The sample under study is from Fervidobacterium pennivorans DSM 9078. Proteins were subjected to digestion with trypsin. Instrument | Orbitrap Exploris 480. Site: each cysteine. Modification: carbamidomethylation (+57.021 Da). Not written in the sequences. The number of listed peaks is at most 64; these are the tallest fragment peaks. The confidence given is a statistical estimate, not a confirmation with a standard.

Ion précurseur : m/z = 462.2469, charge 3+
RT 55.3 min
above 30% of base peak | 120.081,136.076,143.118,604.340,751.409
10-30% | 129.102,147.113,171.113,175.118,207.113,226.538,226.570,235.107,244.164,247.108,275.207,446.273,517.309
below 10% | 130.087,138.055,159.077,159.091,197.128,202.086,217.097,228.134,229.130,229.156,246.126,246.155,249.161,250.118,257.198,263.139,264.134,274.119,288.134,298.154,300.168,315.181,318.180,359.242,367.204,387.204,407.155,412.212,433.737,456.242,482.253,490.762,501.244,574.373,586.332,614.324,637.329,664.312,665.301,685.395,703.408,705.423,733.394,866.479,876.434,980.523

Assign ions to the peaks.
147.113 y1 +K; 275.207 y2 +K; 574.373 y4 +LW; 703.408 y5 +E; 866.479 y6 +Y; 433.737 y6²⁺; 980.523 y7 +N; 490.762 y7²⁺; 129.102 y1-H2O; 130.087 y1-NH3; 257.198 y2-H2O; 685.395 y5-H2O; 482.253 y7-NH3²⁺; 274.119 b2-H2O; 387.204 b3-H2O; 501.244 b4-H2O; 664.312 b5-H2O; 665.301 b5-NH3; 264.134 a2; 456.242 p-H2O³⁺; 407.155 NYE internal; 136.076 immonium Y; 159.091 immonium W

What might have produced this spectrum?
1. QYINYELWKK (0.99)
Likely interfering peptide: GIFSASLAR/2 at m/z 461.26, with 171.113 b2; 175.118 y1; 246.155 y2; 318.180 b3; 359.242 y3; 446.273 y4; 517.309 y5; 604.340 y6; 751.409 y7